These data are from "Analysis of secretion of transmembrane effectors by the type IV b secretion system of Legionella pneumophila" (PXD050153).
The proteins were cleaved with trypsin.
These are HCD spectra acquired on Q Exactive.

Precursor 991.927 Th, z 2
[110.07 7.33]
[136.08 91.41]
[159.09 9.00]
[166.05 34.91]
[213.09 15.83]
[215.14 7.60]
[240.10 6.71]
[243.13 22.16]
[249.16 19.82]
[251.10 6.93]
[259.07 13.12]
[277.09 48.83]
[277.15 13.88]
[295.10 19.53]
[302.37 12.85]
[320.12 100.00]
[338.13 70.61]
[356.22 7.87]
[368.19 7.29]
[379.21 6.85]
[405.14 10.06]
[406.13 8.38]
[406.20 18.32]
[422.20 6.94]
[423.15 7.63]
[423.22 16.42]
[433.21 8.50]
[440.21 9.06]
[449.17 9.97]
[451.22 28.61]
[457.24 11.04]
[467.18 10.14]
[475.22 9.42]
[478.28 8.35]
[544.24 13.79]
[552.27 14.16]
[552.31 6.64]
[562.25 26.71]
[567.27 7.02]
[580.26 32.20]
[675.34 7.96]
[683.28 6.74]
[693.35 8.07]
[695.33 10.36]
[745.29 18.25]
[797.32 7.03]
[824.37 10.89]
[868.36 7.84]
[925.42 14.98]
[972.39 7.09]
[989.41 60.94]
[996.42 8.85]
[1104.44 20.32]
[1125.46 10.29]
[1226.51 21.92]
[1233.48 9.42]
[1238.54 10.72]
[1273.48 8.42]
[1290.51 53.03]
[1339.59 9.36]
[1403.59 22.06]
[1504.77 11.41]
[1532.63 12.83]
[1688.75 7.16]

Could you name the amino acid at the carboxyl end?
Methionine (M).

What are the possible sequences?
SSYIELGEDPFHNAQEM[Oxidation] 99%

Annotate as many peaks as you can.
320.12 is b3-H2O | 136.08 is Y immonium | 338.13 is b3 | 989.41 is y8 | 1290.51 is y11 | 277.09 is y2-H2O | 166.05 is y1 | 580.26 is b5 | 451.22 is b4 | 562.25 is b5-H2O | 243.13 is IE internal | 1403.59 is y12 | 1226.51 is y11-CH4SO | 1104.44 is y9 | 249.16 is YI-CO internal | 295.10 is y2 | 406.20 is YIE internal | 745.29 is y6 | 423.22 is a4 | 213.09 is DP internal | 925.42 is y8-CH4SO | 552.27 is a5 | 277.15 is YI internal | 1532.63 is y13 | 695.33 is PFHNAQ internal | 405.14 is y3-H2O | 1233.48 is y10 | 1339.59 is y12-CH4SO | 433.21 is b4-H2O | 1273.48 is y11-NH3 | 406.13 is y3-NH3 | 693.35 is b6 | 675.34 is b6-H2O | 356.22 is IEL internal | 423.15 is y3 | 215.14 is IE-CO internal | 110.07 is H immonium | 1688.75 is b15 | 972.39 is y8-NH3 | 567.27 is PFHNA internal | 251.10 is SY internal

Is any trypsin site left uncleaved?
Missed cleavages: none.